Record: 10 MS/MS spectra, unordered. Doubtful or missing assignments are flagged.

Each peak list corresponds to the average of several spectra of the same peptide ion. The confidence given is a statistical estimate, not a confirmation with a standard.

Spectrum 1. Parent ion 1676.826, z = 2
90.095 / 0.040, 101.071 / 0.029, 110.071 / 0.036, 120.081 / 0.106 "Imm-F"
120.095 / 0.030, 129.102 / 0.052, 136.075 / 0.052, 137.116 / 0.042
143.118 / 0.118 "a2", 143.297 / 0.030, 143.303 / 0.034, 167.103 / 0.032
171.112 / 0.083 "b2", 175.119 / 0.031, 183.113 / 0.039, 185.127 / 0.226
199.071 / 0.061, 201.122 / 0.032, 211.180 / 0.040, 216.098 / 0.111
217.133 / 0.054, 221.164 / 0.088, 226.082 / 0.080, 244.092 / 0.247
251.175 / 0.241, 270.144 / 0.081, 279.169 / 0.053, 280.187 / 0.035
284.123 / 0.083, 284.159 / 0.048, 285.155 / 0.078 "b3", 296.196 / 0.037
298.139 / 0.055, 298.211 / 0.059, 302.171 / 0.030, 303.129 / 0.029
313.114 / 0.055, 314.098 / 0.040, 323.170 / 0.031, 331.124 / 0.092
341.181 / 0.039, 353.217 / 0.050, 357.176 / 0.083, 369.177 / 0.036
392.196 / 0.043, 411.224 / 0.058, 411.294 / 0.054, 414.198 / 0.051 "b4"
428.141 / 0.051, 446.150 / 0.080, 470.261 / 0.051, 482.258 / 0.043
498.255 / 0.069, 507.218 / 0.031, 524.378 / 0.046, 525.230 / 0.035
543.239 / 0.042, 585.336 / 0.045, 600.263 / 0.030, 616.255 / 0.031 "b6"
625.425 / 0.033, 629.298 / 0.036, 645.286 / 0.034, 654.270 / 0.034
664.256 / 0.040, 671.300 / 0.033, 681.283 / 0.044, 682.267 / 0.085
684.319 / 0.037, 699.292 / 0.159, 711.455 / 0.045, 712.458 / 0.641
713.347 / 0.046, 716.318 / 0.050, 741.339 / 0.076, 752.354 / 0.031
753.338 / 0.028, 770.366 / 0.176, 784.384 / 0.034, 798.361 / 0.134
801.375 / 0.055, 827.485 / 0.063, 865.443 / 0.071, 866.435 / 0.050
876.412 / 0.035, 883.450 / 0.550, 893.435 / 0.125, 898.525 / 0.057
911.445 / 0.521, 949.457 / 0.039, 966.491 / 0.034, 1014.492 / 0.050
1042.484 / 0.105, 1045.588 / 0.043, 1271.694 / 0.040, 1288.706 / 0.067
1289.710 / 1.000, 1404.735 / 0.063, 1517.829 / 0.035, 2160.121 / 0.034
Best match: GINESDMVLM[Carbamidomethyl]PDASTAVIDPFFADSTLIIR[Carbamidomethyl] - 0.30 / GINESDM[Carbamidomethyl]VLMPDASTAVIDPFFADSTLIIR[Carbamidomethyl] - 0.25 / LDQMMESVSQLLQLARAGQSFSSGNYQHVK - 0.15 / other - 0.30

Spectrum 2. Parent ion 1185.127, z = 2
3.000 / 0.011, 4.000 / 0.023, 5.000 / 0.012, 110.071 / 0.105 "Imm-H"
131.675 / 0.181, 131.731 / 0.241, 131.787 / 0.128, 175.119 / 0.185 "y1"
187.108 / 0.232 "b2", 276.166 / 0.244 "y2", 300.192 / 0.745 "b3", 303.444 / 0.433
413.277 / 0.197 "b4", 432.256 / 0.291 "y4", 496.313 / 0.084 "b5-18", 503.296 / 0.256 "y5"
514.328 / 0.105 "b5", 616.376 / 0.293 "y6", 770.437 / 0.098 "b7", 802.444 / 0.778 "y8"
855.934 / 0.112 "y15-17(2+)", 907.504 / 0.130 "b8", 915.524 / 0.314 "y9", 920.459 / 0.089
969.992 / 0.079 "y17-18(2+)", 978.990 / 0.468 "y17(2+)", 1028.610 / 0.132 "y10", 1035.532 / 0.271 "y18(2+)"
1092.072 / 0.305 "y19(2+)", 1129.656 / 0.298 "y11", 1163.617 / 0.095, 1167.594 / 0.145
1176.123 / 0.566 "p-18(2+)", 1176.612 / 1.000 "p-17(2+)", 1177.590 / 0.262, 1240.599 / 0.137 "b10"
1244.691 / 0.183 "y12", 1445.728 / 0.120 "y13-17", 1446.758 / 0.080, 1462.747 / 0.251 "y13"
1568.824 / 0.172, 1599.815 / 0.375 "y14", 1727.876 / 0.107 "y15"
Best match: SVLITQQHW[Dioxidation]DTLIGELAGVTR - 0.99

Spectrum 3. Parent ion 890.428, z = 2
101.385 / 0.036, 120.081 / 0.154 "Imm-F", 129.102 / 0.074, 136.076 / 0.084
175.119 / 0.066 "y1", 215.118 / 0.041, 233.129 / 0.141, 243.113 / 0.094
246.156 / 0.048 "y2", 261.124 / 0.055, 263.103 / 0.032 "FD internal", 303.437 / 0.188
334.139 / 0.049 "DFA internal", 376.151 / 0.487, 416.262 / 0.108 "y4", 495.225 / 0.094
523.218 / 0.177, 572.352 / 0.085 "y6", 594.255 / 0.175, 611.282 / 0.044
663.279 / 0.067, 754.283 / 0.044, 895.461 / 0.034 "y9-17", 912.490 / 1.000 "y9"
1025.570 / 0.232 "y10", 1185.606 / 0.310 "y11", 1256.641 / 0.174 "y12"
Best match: [Carbamyl]-AFDFAC[Carbamidomethyl]LPNEGVGLAR - 0.99

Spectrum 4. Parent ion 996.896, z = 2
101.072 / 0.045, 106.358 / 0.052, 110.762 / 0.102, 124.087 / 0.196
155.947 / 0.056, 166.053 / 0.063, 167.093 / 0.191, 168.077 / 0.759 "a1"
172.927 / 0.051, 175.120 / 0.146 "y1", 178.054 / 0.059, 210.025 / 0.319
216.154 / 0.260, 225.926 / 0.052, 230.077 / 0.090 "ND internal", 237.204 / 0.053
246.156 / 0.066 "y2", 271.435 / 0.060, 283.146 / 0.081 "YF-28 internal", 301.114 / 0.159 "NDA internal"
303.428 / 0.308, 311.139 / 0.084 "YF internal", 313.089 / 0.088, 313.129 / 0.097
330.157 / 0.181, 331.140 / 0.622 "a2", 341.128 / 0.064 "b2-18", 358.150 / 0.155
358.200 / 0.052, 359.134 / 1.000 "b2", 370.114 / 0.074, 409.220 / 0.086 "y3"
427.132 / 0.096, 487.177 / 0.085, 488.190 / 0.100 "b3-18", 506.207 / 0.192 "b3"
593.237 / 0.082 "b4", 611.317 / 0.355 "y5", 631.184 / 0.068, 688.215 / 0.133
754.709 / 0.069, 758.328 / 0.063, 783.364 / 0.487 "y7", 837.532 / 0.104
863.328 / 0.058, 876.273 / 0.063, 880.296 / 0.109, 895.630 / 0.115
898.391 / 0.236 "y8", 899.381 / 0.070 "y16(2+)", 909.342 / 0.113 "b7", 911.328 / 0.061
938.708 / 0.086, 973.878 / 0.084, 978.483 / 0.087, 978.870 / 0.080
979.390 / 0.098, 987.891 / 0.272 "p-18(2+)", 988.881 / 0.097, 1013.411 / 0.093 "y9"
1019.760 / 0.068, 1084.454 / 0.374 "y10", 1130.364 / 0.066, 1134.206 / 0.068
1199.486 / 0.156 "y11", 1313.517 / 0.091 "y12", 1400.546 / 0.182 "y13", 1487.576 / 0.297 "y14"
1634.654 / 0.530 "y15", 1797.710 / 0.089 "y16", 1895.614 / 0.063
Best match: [Carboxymethyl]-HYFSSNDADDGDTTYAR - 0.99

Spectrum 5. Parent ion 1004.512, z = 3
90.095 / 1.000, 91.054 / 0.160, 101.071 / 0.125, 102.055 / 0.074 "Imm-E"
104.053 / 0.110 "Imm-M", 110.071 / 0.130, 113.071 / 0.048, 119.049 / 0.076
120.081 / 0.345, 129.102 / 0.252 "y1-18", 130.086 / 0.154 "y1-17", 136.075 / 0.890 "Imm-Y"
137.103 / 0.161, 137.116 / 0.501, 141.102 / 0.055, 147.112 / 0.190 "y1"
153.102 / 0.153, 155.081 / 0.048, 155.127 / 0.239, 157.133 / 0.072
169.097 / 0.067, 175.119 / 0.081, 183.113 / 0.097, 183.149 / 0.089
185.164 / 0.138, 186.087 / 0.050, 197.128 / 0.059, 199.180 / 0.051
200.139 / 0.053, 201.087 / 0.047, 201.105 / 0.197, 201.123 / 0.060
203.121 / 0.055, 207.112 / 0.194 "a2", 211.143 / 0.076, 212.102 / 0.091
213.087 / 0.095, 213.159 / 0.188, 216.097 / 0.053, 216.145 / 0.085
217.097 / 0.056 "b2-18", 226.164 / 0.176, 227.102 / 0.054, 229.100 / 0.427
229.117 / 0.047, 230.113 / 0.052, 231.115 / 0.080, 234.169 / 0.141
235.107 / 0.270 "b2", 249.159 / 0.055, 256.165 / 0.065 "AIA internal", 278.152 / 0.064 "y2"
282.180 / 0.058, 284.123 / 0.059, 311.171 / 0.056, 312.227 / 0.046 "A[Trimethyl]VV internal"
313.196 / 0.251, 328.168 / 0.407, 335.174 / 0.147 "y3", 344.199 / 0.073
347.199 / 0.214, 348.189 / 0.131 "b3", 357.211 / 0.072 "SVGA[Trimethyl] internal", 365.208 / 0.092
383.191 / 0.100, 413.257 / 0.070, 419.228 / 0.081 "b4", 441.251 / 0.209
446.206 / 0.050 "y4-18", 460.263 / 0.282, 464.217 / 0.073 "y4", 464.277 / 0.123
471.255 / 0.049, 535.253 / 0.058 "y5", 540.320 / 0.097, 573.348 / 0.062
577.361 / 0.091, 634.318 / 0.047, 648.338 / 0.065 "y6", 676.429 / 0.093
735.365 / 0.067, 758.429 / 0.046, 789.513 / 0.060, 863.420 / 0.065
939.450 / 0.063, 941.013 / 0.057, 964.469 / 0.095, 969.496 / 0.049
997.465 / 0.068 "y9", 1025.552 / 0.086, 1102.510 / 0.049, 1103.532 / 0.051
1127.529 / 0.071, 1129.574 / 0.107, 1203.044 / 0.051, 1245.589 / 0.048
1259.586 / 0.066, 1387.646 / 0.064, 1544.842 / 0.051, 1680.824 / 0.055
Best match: YAIALNLERDSVGA[Trimethyl]VVM[Oxidation]GPYADLAEGMK - 0.90

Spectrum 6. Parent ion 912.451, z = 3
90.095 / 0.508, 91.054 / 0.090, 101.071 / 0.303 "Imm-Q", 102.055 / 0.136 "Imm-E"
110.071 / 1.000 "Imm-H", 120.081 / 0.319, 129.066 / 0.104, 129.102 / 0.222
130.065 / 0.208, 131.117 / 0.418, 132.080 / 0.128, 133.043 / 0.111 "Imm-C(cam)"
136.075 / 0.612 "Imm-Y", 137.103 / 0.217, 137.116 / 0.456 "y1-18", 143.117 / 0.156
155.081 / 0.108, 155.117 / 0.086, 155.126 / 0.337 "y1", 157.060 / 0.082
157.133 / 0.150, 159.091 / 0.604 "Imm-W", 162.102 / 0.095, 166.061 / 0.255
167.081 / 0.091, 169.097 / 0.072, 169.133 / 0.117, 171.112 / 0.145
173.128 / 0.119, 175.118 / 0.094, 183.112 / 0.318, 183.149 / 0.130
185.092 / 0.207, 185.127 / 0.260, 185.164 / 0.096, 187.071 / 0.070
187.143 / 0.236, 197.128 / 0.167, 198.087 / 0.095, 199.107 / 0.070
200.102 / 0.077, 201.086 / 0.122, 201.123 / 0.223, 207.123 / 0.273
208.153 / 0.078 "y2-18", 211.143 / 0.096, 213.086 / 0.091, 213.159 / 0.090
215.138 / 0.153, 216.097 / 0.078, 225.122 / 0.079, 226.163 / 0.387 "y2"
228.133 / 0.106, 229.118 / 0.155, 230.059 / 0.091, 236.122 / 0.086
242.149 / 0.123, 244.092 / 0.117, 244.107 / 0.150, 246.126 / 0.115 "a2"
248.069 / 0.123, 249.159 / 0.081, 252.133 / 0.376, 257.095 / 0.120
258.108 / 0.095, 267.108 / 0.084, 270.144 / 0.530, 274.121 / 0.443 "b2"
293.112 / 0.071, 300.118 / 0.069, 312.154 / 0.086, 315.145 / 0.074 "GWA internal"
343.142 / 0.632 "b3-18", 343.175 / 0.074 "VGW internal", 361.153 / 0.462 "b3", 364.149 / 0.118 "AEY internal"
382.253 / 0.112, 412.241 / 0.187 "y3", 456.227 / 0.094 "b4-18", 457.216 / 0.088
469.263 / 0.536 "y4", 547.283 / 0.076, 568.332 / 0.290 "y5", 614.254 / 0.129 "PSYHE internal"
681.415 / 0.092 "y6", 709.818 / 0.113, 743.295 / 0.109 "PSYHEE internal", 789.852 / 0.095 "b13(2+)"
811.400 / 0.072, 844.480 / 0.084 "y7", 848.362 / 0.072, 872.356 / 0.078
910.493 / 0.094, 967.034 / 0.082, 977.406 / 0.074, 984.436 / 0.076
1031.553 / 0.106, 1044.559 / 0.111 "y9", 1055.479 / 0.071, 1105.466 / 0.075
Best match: IC[Carbamidomethyl]SIPHPSYHEEQLAEYIVGWAK[Label:13C(6)15N(2)] - 0.99

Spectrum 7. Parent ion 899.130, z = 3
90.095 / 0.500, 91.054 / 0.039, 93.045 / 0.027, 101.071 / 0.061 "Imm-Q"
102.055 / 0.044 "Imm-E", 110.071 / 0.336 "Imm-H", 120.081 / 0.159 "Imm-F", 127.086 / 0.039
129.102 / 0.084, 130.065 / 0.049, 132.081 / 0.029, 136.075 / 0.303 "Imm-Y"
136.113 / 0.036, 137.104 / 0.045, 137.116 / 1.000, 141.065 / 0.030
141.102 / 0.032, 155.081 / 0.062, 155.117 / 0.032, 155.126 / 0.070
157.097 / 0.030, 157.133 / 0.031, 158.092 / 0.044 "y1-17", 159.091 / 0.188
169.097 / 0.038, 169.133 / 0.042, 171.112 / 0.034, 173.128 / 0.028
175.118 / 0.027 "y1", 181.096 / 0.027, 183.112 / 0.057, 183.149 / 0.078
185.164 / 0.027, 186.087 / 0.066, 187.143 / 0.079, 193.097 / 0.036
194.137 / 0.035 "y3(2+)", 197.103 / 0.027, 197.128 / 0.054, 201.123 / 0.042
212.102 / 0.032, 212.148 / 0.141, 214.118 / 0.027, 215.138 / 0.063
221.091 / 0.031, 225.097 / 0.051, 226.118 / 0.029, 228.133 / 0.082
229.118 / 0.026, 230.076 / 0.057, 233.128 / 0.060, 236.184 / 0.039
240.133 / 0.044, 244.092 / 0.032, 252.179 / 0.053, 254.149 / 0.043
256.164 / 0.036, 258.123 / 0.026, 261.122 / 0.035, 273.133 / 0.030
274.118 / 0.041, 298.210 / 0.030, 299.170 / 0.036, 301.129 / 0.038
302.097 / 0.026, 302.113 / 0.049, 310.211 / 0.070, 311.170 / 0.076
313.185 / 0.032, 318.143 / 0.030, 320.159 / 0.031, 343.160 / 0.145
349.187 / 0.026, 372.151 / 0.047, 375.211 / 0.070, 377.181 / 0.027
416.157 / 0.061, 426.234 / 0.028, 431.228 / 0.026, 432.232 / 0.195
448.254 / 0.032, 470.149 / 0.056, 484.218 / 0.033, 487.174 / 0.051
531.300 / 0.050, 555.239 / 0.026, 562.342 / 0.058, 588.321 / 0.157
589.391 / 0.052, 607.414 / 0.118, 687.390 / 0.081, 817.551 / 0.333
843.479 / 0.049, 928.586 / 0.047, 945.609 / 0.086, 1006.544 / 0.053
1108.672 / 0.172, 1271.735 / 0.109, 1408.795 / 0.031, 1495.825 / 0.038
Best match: VK[Deamidated]N[Deamidated]GENALAF[Deamidated]YSHYYQPLPLVLR - 0.25 / VK[Deamidated]NGENALAF[Deamidated]YSHYYQPLPLVLR[Deamidated] - 0.20 / VK[Deamidated]NGENALAF[Deamidated]YSHYYQ[Deamidated]PLPLVLR - 0.05 / VK[Deamidated]NGEN[Deamidated]ALAF[Deamidated]YSHYYQPLPLVLR - 0.05 / other - 0.45
The doubt is over which residue is modified.

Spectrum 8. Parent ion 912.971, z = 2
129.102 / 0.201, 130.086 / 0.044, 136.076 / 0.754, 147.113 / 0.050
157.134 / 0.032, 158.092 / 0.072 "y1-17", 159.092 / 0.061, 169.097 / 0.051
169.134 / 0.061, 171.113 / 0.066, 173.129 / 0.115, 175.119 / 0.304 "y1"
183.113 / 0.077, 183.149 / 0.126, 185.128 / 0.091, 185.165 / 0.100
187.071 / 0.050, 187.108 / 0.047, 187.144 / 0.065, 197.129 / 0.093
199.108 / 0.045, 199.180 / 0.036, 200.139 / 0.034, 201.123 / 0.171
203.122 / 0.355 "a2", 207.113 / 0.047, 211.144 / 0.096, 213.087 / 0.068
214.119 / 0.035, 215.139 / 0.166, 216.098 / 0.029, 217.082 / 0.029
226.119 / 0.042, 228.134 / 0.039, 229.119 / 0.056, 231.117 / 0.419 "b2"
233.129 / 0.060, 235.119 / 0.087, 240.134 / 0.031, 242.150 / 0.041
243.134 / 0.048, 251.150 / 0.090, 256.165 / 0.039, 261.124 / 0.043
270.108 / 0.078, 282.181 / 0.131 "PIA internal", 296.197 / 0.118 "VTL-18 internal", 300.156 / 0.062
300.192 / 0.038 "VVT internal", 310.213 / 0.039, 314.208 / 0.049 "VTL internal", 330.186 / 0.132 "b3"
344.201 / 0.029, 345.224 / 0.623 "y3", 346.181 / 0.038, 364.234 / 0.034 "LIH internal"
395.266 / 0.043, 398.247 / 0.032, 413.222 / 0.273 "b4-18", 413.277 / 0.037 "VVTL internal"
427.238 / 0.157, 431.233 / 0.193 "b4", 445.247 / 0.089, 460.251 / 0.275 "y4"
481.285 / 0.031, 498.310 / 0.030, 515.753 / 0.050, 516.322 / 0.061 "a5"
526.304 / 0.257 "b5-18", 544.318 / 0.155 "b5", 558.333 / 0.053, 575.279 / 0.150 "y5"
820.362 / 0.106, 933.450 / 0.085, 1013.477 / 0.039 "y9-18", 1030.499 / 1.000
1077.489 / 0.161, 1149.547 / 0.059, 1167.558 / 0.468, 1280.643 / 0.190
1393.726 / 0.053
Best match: MVVTLIHPIAM[Carboxy]DDGLR - 0.99

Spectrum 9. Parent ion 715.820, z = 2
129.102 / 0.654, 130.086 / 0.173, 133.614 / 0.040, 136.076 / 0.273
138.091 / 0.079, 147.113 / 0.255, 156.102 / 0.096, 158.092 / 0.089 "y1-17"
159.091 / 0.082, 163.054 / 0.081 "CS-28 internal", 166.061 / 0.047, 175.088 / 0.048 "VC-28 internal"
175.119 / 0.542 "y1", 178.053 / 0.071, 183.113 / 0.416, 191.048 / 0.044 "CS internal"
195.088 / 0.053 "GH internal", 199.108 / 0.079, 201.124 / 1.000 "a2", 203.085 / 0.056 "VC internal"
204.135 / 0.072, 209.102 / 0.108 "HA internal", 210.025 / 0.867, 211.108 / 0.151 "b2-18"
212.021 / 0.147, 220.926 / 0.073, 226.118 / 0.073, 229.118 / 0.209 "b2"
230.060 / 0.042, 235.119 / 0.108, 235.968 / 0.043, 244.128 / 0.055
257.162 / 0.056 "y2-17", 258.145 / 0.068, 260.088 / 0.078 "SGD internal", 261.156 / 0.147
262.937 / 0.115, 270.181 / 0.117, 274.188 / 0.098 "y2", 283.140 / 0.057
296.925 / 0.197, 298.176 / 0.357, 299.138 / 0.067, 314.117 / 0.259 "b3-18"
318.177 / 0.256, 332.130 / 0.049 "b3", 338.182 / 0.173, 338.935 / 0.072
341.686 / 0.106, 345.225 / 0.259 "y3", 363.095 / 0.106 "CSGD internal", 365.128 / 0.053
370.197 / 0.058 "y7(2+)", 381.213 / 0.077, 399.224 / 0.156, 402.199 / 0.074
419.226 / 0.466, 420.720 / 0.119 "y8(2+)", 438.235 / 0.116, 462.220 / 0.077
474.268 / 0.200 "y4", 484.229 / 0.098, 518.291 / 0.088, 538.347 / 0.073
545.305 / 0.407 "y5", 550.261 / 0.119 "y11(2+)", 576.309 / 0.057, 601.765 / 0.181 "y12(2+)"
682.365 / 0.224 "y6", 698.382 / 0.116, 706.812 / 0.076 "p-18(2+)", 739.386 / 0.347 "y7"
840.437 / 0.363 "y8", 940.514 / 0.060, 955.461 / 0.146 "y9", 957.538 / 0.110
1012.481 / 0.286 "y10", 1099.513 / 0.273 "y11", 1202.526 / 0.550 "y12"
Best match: EVCSGDTGHAEAVR - 0.99

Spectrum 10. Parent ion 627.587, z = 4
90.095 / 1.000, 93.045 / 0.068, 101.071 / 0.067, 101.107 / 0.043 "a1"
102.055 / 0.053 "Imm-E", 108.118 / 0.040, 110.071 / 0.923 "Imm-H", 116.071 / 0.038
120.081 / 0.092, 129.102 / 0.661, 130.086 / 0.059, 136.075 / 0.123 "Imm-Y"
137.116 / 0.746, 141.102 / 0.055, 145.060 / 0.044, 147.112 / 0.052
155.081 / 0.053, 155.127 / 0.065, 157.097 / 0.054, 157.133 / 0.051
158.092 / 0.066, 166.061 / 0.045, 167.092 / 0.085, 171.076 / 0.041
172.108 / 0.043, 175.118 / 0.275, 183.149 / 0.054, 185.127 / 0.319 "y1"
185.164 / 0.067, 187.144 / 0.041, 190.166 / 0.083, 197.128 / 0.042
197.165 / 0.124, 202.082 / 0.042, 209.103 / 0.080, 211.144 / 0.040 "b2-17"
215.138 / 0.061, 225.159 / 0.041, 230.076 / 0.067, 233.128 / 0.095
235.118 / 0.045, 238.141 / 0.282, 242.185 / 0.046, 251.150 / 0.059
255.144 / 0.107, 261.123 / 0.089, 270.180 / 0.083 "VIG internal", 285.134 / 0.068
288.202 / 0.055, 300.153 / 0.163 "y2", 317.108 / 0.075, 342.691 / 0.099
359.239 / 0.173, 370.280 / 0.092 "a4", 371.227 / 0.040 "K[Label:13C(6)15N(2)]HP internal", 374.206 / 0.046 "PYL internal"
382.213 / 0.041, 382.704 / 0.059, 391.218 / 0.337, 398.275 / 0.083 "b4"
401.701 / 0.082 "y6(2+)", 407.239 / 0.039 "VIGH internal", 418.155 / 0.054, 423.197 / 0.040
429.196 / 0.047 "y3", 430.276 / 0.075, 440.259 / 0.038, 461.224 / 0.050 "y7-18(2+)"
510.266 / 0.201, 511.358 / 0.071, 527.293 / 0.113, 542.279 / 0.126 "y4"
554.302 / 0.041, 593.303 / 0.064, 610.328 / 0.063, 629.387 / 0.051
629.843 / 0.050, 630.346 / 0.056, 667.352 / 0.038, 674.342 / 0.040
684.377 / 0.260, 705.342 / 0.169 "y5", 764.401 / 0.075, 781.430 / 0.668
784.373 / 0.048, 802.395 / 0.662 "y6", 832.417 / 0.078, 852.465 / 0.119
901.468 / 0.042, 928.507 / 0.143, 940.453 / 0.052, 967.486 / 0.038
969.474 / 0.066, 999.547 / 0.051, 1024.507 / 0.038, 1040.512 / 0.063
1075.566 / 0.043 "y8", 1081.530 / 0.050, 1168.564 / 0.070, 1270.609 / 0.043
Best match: KVIGHLAHGNLEYK[Label:13C(6)15N(2)]HPYLEDR[Label:13C(6)15N(4)] - 0.90

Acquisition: Taxonomy: Escherichia coli. Tandem mass spectra were obtained by HCD.